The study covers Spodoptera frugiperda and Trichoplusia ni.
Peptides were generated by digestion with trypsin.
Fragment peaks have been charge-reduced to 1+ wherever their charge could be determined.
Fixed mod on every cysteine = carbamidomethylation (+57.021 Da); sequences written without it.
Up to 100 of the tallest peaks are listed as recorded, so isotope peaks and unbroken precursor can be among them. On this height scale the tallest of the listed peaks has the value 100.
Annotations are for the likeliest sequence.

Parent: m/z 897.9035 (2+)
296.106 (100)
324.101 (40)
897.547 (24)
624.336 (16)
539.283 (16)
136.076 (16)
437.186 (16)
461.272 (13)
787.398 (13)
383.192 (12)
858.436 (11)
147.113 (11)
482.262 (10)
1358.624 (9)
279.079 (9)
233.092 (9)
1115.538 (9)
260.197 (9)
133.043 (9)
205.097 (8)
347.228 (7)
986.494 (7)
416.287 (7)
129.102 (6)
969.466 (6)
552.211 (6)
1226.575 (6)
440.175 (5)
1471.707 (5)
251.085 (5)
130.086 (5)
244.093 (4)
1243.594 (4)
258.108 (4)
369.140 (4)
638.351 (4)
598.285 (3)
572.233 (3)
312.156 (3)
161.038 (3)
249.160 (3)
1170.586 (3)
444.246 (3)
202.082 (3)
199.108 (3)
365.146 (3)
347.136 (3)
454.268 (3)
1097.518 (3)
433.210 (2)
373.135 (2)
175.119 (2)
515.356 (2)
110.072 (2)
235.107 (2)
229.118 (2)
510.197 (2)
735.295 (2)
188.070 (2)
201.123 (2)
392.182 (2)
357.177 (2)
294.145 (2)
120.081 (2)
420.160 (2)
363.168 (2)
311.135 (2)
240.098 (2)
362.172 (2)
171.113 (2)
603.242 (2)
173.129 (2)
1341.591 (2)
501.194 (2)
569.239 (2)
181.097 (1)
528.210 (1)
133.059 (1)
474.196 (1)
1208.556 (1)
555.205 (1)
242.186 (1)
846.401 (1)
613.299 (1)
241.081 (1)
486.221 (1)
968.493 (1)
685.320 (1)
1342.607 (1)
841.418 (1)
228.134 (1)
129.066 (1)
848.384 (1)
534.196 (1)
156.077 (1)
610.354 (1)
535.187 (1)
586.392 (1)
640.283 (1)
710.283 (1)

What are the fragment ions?
y1: 147.113
y2: 260.197
y3: 347.228
y4: 461.272
y5: 624.336
y6: 787.398
y7: 858.436
y8: 986.494
y9: 1115.538
y10: 1243.594
y11: 1358.624
y12: 1471.707
b2: 324.101
b3: 437.186
b4: 552.211
y1-H2O: 129.102
y1-NH3: 130.086
y2-H2O: 242.186
y4-NH3: 444.246
y8-H2O: 968.493
y8-NH3: 969.466
y9-H2O: 1097.518
y10-NH3: 1226.575
y10-H2O++: 613.299
y11-NH3: 1341.591
b4-H2O: 534.196
a1: 133.043
a2: 296.106
SI-CO internal: 173.129
SI internal: 201.123
NS internal: 202.082
LD internal: 229.118
AY internal: 235.107
QE-H2O internal: 240.098
DQ internal: 244.093
QE internal: 258.108
YNS-H2O internal: 347.136
LDQ internal: 357.177
QAY internal: 363.168
YNS internal: 365.146
DQE internal: 373.135
YLD internal: 392.182
LDQE internal: 486.221
DQEQ internal: 501.194
YYNS internal: 528.210
Y immonium: 136.076

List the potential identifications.
1) CYLDQEQAYYNSIK (near certain, 99%)

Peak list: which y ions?
y1, y2, y3, y4, y5, y6, y7, y8, y9, y10, y11 and y12.

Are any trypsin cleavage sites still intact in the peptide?
No site was missed.

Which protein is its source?
Uncharacterized protein LOC118276972 (LOC118276972, A0A9R0EQR7, Spodoptera frugiperda), residues 198 to 211 (not unique: other genes encoding it, 1).

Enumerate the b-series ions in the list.
b2, b3 and b4.